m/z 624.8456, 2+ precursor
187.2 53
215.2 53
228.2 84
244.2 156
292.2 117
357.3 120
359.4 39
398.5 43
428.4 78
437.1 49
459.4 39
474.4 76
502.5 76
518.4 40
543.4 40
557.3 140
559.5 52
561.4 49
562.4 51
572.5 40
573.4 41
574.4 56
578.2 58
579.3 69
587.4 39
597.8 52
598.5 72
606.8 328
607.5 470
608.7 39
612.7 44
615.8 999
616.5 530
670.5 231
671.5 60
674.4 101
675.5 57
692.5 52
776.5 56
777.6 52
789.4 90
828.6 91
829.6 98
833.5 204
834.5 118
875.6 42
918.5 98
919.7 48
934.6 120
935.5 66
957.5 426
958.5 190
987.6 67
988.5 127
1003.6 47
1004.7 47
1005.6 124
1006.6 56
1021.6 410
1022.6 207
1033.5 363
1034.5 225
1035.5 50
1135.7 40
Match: LNSTYLEALPK
Assignment confidence: 99%
Molecular formula: C57H93N13O18
Mass error: +0.4 ppm
Explained intensity: 47%
Cleavages seen: 9 of 10
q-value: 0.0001
Residues whose order the peaks leave open: P10-K11
Peaks accounted for:
- 228.2: b2
- 244.2: y2
- 357.3: y3
- 428.4: y4
- 557.3: y5
- 561.4: b5-H2O
- 562.4: b5-NH3
- 579.3: b5
- 615.8: p-H2O++
- 670.5: y6
- 671.5: y6 isotope
- 674.4: b6-H2O
- 692.5: b6
- 833.5: y7
- 834.5: y7 isotope
- 875.6: b8-NH3
- 934.6: y8
- 935.5: y8 isotope
- 987.6: b9-H2O
- 988.5: b9-NH3
- 1003.6: y9-H2O
- 1004.7: y9-NH3
- 1005.6: b9
- 1006.6: b9 isotope
- 1021.6: y9
- 1022.6: y9 isotope
- 1135.7: y10

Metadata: Species listed for the study: Bathymodiolus thermophilus and Bathymodiolus azoricus. Protein digestion was performed with trypsin. MS2 resolution: low (0.5 m/z tolerance).